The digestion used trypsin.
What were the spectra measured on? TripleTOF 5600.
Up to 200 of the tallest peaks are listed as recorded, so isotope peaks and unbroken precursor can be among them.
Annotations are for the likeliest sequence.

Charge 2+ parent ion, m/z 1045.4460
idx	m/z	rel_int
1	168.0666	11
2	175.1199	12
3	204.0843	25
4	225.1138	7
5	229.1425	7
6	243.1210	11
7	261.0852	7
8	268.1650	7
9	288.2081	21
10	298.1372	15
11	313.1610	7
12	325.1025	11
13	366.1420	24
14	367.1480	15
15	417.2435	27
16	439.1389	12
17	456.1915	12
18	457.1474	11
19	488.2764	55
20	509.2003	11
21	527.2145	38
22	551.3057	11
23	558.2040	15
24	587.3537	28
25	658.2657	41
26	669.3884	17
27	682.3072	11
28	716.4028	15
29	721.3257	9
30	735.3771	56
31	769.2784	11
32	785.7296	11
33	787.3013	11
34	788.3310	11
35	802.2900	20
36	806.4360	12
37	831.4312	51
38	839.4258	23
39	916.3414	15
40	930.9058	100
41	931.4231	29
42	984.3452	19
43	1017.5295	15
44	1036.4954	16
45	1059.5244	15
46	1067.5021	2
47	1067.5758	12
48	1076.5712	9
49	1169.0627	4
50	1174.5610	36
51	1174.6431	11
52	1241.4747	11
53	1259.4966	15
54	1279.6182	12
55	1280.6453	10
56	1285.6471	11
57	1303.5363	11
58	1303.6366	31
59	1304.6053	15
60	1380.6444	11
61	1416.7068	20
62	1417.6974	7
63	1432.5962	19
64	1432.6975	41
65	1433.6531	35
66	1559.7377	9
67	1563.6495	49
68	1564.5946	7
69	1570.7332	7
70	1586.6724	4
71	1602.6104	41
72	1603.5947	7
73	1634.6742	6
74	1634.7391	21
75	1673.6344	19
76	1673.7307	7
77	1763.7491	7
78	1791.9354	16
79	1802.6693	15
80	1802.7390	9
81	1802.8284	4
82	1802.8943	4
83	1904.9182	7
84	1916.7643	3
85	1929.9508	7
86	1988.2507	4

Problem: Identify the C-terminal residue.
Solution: Residue: arginine (R).

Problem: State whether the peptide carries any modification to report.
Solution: Nope.

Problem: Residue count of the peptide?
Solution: A total of 18 residues.

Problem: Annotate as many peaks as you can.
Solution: {"175.1199": "y1", "288.2081": "y2", "417.2435": "y3", "488.2764": "y4", "587.3537": "y5", "716.4028": "y6", "831.4312": "y7", "1059.5244": "y9", "1174.5610": "y10", "1634.7391": "y14", "1763.7491": "y15", "930.9058": "y16(2+)", "527.2145": "b5", "658.2657": "b6", "787.3013": "b7", "916.3414": "b8", "1259.4966": "b11", "1602.6104": "b14", "1673.6344": "b15", "1802.6693": "b16", "439.1389": "b4-NH3", "509.2003": "b5-H2O", "769.2784": "b7-H2O", "1241.4747": "b11-H2O"}

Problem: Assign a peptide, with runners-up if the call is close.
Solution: DNPEAMEEDEVDEVAEIR
Est. probability: 0.99
Other contenders: n/a

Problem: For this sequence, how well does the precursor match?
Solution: The calculated m/z comes out at 1045.4470, for an error of -0.9 ppm.